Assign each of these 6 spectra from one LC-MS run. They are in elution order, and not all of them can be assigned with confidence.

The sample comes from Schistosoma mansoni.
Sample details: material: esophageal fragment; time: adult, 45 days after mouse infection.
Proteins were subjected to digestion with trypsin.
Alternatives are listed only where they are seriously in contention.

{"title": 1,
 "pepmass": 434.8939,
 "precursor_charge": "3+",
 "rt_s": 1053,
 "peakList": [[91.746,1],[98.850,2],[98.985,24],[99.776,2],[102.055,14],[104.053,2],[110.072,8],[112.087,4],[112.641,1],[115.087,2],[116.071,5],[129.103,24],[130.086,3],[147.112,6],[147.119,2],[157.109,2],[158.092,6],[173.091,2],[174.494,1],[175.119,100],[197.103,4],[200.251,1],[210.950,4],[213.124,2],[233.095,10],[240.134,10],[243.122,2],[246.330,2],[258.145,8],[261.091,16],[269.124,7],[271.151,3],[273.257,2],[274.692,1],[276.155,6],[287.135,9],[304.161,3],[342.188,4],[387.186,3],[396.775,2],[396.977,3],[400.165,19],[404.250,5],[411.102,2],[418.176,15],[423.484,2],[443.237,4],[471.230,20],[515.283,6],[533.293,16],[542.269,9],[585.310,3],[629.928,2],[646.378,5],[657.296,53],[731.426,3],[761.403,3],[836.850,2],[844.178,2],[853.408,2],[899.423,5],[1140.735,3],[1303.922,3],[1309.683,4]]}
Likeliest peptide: (cam)-GRAEADIEKEK - moderate
Observed mass: 1301.660 Da
Ions assigned:
imm. E	102.06
imm. R-NH3	112.09
y1-H2O	129.10
y1-NH3	130.09
y1	147.11
y2-H2O	258.15
b2	271.15
y2	276.16
b3	342.19
int(EKE)	387.19
y3	404.25
a4	443.24
b4	471.23
y4-H2O	515.28
y4	533.29
b5	542.27
y5	646.38
b6	657.30
y6	761.40
b8	899.42

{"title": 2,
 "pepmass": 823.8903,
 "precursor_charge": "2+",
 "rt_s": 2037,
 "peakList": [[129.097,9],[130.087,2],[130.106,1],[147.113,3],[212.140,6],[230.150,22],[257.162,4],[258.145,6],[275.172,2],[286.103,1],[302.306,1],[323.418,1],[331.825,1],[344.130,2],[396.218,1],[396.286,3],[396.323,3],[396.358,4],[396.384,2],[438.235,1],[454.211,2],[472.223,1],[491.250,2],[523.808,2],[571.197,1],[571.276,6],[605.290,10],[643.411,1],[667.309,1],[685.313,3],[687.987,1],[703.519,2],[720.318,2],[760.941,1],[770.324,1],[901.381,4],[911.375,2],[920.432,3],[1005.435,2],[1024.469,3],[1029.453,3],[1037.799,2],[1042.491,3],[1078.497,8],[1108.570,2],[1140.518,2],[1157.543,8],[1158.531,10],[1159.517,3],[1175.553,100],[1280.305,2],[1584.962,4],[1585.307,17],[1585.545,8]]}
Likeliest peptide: C(pyrocam)VTKPGTSLDNSEQK - moderate
Observed mass: 1645.766 Da
Ions assigned:
y1-NH3	130.09
y1	147.11
int(TK-H2O)	212.14
int(TK)	230.15
y2-H2O	257.16
y2-NH3	258.15
y2	275.17
b3	344.13
b4-H2O	454.21
b4	472.22
y4	491.25
int(PGTSLD)	571.28
y5	605.29
y6	720.32
y8	920.43
b10-H2O	1024.47
b10	1042.49
y10	1078.50
y11-H2O	1157.54
y11-NH3	1158.53
y11	1175.55

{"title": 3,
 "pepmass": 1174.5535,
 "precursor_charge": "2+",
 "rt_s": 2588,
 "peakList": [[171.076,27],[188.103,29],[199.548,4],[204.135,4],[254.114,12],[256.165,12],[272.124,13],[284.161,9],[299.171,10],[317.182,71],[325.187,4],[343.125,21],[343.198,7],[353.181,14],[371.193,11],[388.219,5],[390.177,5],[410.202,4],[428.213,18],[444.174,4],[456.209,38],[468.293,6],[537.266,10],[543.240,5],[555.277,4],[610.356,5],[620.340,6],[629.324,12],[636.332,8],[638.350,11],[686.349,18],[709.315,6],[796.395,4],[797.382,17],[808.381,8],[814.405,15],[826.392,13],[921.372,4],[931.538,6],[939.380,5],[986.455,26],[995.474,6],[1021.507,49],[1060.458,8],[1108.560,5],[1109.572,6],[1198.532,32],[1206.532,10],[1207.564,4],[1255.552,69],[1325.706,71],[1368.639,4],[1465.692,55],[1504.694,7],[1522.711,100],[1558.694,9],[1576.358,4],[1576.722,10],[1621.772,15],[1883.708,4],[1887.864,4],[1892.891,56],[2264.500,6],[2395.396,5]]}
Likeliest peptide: GDP(ox)GLP(ox)GTVGPIGPDGDQGPSGAP(ox)GK - moderate
Observed mass: 2347.092 Da
Ions assigned:
int(P(ox)G)	171.08
y2	204.14
int(P(ox)GT-H2O)	254.11
int(P(ox)GT)	272.12
int(P(ox)GL)	284.16
y3-H2O	299.17
y3	317.18
int(GPIG)	325.19
b4	343.13
y4-NH3	371.19
y4	388.22
y5-NH3	428.21
b5	456.21
int(PIGPDG)	537.27
int(P(ox)GLP(ox)GT)	555.28
y7	629.32
y8	686.35
b8-H2O	709.32
y9-H2O	796.40
y9-NH3	797.38
b9-H2O	808.38
y9	814.41
b9	826.39
y11	986.46
y13	1198.53
y14	1255.55
y15	1368.64
y16	1465.69
y17-H2O	1504.69
y17	1522.71
y18	1621.77
y21	1892.89

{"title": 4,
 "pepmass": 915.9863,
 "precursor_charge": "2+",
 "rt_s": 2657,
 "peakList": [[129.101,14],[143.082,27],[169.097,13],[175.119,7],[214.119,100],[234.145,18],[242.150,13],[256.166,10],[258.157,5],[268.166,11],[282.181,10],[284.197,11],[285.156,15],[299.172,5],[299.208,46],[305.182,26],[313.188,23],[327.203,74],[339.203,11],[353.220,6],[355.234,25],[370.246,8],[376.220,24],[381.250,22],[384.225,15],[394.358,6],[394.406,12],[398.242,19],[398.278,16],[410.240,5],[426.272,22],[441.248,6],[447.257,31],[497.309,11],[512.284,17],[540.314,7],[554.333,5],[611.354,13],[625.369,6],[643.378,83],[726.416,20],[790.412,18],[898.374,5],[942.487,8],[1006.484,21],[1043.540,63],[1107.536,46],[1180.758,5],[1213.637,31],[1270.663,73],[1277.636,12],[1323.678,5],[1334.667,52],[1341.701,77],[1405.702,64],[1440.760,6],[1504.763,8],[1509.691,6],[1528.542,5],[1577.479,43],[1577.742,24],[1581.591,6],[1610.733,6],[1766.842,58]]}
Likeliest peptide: not identified
Observed mass: 1829.958 Da

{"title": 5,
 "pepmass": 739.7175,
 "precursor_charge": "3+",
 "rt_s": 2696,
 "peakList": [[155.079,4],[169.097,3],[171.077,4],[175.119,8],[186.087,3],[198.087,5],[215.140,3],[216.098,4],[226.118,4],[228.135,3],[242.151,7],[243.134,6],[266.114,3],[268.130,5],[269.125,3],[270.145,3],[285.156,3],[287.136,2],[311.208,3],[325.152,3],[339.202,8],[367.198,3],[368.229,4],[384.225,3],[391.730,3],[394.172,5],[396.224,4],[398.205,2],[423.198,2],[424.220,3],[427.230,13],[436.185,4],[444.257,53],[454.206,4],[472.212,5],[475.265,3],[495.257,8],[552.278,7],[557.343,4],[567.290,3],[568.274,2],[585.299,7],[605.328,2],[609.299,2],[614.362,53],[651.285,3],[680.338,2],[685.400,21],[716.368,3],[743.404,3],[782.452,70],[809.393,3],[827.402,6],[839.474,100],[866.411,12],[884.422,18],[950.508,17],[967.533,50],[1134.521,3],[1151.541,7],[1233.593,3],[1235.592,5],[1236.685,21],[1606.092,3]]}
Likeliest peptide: AGSAGQLGGQGPP(ox)GVQGPAGIP(ox)GVR - moderate
Observed mass: 2216.131 Da
Ions assigned:
int(PA)	169.10
int(P(ox)G)	171.08
y1	175.12
int(GQ)	186.09
b3-H2O	198.09
b3	216.10
int(GPA)	226.12
int(VQ)	228.14
int(QL)	242.15
int(GPP(ox))	268.13
b4-H2O	269.13
int(P(ox)GV)	270.15
int(GVQ)	285.16
b4	287.14
int(GPP(ox)G)	325.15
int(PAGI)	339.20
int(PP(ox)GV)	367.20
y8^2+	391.73
int(P(ox)GVQ)	398.21
y4-NH3	427.23
y4	444.26
b6-H2O	454.21
b6	472.21
int(PP(ox)GVQ)	495.26
int(PP(ox)GVQG)	552.28
y5	557.34
b7-H2O	567.29
b7-NH3	568.27
b7	585.30
y6	614.36
y7	685.40
y8	782.45
b10-H2O	809.39
b10	827.40
y9	839.47
b11-H2O	866.41
b11	884.42
y10-NH3	950.51
y10	967.53
b14-NH3	1134.52
b14	1151.54
b15-NH3	1233.59

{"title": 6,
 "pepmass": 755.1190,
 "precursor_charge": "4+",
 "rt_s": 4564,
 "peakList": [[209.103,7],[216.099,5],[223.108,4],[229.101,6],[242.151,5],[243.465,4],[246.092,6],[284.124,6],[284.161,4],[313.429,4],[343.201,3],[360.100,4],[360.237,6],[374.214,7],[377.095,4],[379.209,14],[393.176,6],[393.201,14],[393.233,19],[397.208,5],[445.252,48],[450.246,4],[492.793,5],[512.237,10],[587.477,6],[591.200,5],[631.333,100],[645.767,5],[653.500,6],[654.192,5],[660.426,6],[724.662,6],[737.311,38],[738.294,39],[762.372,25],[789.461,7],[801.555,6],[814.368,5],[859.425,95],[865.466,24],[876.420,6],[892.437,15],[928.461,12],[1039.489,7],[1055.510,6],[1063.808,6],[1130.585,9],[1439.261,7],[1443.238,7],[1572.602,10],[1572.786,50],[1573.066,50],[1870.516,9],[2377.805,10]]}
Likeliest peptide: LQHAWNAAYLDN(deam)KWALFDPMWAAQR - moderate; LQHAWNAAYLDNKWALFDPMWAAQR picked at isotope +1 - very weak
Protein match: TGc domain-containing protein (A0A5K4F232) | Species: Schistosoma mansoni | Observed mass: 3016.447 Da
Ions assigned for the first candidate:
int(HA)	209.10
int(PM)	229.10
b2	242.15
y3	374.21
b3	379.21
y4	445.25
b4	450.25
y5	631.33
y6	762.37
y7	859.43
b8	892.44
b9	1055.51